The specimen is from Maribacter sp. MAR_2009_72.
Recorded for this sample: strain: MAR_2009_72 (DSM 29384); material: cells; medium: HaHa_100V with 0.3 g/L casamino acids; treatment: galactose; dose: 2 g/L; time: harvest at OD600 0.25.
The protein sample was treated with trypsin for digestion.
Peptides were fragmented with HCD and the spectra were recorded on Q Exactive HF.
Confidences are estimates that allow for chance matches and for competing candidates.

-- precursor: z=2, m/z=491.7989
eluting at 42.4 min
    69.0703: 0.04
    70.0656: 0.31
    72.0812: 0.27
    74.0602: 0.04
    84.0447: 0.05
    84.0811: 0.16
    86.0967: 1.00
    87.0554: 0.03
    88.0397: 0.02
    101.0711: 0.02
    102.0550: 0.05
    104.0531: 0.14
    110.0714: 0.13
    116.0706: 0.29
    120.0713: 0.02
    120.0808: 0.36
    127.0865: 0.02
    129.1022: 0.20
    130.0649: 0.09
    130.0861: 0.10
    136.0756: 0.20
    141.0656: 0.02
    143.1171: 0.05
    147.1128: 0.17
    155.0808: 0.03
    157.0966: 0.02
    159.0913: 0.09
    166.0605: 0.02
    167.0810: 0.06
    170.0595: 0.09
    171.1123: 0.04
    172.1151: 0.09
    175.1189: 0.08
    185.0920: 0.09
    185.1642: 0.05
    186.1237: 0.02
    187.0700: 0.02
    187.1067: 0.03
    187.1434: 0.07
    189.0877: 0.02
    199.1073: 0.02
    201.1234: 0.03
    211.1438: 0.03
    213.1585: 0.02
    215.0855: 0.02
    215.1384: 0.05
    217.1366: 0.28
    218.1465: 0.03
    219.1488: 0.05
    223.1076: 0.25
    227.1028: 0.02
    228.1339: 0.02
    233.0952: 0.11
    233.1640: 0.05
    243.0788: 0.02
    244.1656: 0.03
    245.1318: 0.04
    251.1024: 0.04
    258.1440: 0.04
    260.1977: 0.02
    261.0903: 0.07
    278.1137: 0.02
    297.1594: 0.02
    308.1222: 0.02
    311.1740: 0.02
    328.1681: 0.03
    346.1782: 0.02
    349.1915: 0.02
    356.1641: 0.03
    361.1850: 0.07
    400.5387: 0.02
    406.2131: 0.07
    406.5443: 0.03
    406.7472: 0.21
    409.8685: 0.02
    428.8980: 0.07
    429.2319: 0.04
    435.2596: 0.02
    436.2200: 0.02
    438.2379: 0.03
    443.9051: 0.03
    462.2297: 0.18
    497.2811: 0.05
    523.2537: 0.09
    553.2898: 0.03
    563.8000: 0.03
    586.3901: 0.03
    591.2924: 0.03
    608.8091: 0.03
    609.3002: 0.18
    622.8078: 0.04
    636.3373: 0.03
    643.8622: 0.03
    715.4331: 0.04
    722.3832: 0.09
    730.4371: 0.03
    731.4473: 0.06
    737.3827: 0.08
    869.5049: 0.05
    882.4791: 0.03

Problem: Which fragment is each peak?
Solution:
147.1128 → y1
260.1977 → y2
244.1656 → y4(2+)
586.3901 → y5
715.4331 → y6
406.7472 → y7(2+)
869.5049 → y8
435.2596 → y8(2+)
171.1123 → b2
129.1022 → y1-H2O
130.0861 → y1-NH3
143.1171 → a2
70.0656 → immonium P
72.0812 → immonium V
84.0447 → immonium E-H2O
84.0811 → immonium K-NH3
86.0967 → immonium L/I
87.0554 → immonium N
102.0550 → immonium E

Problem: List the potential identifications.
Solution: IGPEVNIIK
Conf.: near certain
Likely co-fragmented peptide: MLTLSSMAK/2 at m/z 491.26, with b2 245.1318, b3 346.1782, y3 349.1915, y4 436.2200, y5 523.2537, y6 636.3373, y7 737.3827